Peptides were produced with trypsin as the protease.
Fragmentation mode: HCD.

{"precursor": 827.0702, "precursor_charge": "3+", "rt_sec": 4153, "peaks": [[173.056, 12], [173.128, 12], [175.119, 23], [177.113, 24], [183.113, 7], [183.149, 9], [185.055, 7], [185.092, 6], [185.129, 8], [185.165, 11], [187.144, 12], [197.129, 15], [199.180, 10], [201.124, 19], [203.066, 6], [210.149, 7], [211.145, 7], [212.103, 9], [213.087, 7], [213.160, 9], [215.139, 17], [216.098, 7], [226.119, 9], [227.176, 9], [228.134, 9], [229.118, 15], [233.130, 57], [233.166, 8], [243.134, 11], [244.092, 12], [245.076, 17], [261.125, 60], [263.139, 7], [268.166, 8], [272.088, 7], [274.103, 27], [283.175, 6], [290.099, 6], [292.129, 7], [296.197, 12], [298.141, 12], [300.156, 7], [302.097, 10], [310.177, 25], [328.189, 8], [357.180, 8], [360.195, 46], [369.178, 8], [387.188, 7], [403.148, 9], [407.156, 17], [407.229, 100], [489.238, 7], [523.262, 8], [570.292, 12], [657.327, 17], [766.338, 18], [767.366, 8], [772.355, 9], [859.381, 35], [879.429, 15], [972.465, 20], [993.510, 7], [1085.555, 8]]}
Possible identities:
* M[Oxidation]LVYQDLLTGDELLSDSYPYK [99%]
Calculated monoisotopic mass: 2478.1876 Da
Share of listed intensity explained: 79%
Backbone bonds with an ion: 13 of 20
Residues whose order the peaks leave open: M1-L2, Q5-D6, L8-E12, Y20-K21
Labelled peaks: 173.056 is int(GD), 173.128 is int(LS-CO), 183.113 is int(LS-H2O), 185.055 is int(SD-H2O), 185.165 is int(LV-CO), 187.144 is int(LT-CO), 197.129 is b2-CH4SO, 199.180 is int(LL-CO), 201.124 is int(LS), 203.066 is int(SD), 213.160 is int(LV), 215.139 is int(LT), 216.098 is int(QD-CO), 227.176 is int(LL), 229.118 is int(DL), 233.130 is a2, 243.134 is int(EL), 244.092 is int(QD), 245.076 is int(DE), 261.125 is b2, 263.139 is int(VY), 272.088 is int(SDS-H2O), 274.103 is int(TGD), 290.099 is int(SDS), 292.129 is int(YQ), 296.197 is b3-CH4SO, 302.097 is int(GDE), 310.177 is y2, 360.195 is b3, 387.188 is int(LTGD), 403.148 is int(TGDE), 407.156 is int(YQD), 407.229 is y3, 523.262 is b4, 570.292 is y4, 657.327 is y5, 766.338 is b6, 772.355 is y6, 859.381 is y7, 879.429 is b7, 972.465 is y8, 1085.555 is y9